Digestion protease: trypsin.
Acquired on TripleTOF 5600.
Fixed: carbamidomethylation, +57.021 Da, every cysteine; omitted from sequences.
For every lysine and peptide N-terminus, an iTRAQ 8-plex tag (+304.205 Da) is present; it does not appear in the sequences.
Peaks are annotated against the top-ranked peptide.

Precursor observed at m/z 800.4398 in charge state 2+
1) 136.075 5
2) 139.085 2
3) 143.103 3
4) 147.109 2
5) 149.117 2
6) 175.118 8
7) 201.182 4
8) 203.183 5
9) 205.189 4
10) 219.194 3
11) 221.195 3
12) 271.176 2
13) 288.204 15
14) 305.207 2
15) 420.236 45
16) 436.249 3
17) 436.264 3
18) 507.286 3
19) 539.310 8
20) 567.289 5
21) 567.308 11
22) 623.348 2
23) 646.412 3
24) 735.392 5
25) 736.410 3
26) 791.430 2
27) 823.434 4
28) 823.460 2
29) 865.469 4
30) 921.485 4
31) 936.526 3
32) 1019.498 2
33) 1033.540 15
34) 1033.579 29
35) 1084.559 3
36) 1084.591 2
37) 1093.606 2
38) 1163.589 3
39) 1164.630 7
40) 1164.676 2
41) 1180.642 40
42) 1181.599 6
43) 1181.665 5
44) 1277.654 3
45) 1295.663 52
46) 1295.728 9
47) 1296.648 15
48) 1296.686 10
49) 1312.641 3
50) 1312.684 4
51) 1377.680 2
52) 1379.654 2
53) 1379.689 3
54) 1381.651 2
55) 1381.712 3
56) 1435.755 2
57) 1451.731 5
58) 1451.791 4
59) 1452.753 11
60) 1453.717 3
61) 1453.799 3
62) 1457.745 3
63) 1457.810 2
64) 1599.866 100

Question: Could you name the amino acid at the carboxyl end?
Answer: R, arginine.

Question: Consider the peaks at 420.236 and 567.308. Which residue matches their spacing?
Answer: Peak-to-peak difference 147.072; matches phenylalanine (F), residue mass 147.068.

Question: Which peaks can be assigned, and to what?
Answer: {"1599.866": "p", "420.236": "b1", "1180.642": "y10", "1033.579": "y9", "288.204": "y2", "567.308": "b2", "175.118": "y1", "539.310": "a2", "136.075": "imm. Y", "1312.684": "b9", "921.485": "b6", "823.434": "y7", "1084.559": "b7", "1163.589": "y10-NH3", "736.410": "y6", "936.526": "y8", "791.430": "p-H2O^2", "271.176": "y2-NH3"}

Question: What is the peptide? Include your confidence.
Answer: DFPLSGYVELR, probability 0.99

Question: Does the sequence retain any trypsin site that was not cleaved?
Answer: Missed sites: 0.

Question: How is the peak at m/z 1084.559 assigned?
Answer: The ion observed at m/z 1084.559 is b7. It represents the first 7 residues (DFPLSGY), charge 1+.

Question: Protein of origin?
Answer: NADH dehydrogenase [ubiquinone] iron-sulfur protein 3, mitochondrial (NDUFS3, A0ABI7Y8K6), residues 264 to 274.